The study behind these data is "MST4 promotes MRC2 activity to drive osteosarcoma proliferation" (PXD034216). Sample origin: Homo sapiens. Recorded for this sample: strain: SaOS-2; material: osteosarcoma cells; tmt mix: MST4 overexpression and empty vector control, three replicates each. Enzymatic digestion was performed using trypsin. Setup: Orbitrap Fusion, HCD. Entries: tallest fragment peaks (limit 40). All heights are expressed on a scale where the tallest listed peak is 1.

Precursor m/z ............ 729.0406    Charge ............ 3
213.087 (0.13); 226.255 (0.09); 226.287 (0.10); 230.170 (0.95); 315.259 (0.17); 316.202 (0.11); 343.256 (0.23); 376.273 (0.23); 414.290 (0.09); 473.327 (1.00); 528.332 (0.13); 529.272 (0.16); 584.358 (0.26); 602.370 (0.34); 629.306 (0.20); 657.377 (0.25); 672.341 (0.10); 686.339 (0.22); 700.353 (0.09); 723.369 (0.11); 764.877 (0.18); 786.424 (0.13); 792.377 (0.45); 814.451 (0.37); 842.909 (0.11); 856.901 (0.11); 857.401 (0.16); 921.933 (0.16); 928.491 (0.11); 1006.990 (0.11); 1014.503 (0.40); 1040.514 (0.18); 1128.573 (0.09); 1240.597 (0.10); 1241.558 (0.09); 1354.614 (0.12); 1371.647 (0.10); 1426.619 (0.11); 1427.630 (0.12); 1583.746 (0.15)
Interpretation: (+229.16)-LANEERDAENPDEPK(+229.16) (confident)
Chemical formula: C86[13C]8H151N23[15N]2O34 | Precursor mass error: -3.0 ppm | Protein: Rab3 GTPase-activating protein non-catalytic subunit (RAB3GAP2, Q9H2M9) | Neutral mass: 2184.100 Da | Order not shown by the fragments: R6-D7, P11-D12
Interpreted peaks:
213.087 (0.13) = internal PD; 226.255 (0.09) = n/a; 226.287 (0.10) = n/a; 230.170 (0.95) = whole tag; 315.259 (0.17) = a1; 316.202 (0.11) = n/a; 343.256 (0.23) = b1; 376.273 (0.23) = y1; 414.290 (0.09) = b2; 473.327 (1.00) = y2; 528.332 (0.13) = b3; 529.272 (0.16) = b7^2+; 584.358 (0.26) = y3-18; 602.370 (0.34) = y3; 629.306 (0.20) = b9^2+; 657.377 (0.25) = b4; 672.341 (0.10) = n/a; 686.339 (0.22) = b10^2+; 700.353 (0.09) = y10^2+; 723.369 (0.11) = precursor-17^3+; 764.877 (0.18) = y11^2+; 786.424 (0.13) = b5; 792.377 (0.45) = b12^2+; 814.451 (0.37) = y5; 842.909 (0.11) = n/a; 856.901 (0.11) = b13^2+; 857.401 (0.16) = b13^2+ 13C; 921.933 (0.16) = y14^2+; 928.491 (0.11) = y6; 1006.990 (0.11) = n/a; 1014.503 (0.40) = n/a; 1040.514 (0.18) = b7-17; 1128.573 (0.09) = b8; 1240.597 (0.10) = b9-17; 1241.558 (0.09) = n/a; 1354.614 (0.12) = n/a; 1371.647 (0.10) = b10; 1426.619 (0.11) = n/a; 1427.630 (0.12) = n/a; 1583.746 (0.15) = b12